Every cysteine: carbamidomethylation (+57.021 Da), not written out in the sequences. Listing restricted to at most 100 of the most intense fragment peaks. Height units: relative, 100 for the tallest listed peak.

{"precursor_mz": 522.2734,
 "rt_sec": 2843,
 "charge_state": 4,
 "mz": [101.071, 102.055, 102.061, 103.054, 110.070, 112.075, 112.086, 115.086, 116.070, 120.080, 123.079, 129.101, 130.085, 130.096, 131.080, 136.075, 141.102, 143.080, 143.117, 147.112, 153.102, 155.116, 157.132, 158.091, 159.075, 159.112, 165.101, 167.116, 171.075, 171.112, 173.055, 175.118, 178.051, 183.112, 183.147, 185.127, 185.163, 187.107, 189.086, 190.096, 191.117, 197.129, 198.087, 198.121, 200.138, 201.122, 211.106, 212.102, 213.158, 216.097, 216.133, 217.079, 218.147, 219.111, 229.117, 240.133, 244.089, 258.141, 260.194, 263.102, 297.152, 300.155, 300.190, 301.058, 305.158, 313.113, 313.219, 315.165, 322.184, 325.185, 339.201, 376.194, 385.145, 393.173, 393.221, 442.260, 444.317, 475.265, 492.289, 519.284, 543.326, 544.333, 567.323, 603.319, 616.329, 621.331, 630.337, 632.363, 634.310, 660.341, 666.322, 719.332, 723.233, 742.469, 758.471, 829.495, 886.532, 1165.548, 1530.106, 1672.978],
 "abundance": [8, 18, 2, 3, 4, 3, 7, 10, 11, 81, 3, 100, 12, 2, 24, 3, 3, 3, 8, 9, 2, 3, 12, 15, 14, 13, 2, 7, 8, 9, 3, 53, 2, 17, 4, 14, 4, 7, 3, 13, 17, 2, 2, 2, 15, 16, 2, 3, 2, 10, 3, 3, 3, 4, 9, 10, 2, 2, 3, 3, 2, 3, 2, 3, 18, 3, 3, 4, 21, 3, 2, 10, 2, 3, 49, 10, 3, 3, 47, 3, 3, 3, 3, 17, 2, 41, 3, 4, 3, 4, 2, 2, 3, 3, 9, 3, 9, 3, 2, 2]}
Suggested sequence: LAKETSTSKFDGTVEVAFR
Estimated confidence: secure, 99%
Alternative assignments: none
Formula: C92H148N24O31 | Calculated monoisotopic mass: 2085.0742 Da | Precursor mass error: -4.7 ppm | Share of listed intensity explained: 63% | Bond coverage: 9 of 18 | Protein's organism: Streptomyces coelicolor | Order not fixed by the main ion series: L1-A2, T5-S6, T7-V14
Fragment annotation:
175.118 y1 +R
322.184 y2 +F
393.221 y3 +A
492.289 y4 +V
621.331 y5 +E
185.127 b2 +LA
313.219 b3 +K
442.260 b4 +E
630.337 b6 +TS
158.091 y1-NH3
305.158 y2-NH3
376.194 y3-NH3
475.265 y4-NH3
603.319 y5-H2O
167.116 b2-H2O
157.132 a2
131.080 int(GT-CO)
143.117 int(VA-CO)
159.075 int(GT)
171.075 int(TS-H2O)
171.112 int(VA)
173.055 int(DG)
183.112 int(TV-H2O)
189.086 int(TS)
191.117 int(AF-CO)
198.121 int(SK-H2O)
200.138 int(AK)
201.122 int(TV)
211.106 int(VE-H2O)
216.133 int(SK)
219.111 int(AF)
229.117 int(VE)
240.133 int(KE-H2O)
258.141 int(KE)
263.102 int(FD)
300.155 int(EVA)
102.055 imm. E
112.086 imm. R-NH3
120.080 imm. F

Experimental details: Sample origin: Streptomyces coelicolor A3(2). YEME cultures treated with 0.25 µg/ml tetracycline for 2 h; 70S ribosomes purified by sucrose gradient, urea denatured, reduced, alkylated, trypsin digested, C18 cleaned; nanoLC C18 100 min gradient, Q Exactive HCD, label-free quantification in MaxQuant. Experimental condition: strain: A3(2); material: 70S ribosome fraction; genotype: wblC deletion mutant; treatment: tetracycline; dose: 0.25 µg/ml; time: 2 h. The protease here was trypsin. Spectra were recorded on Q Exactive using HCD fragmentation.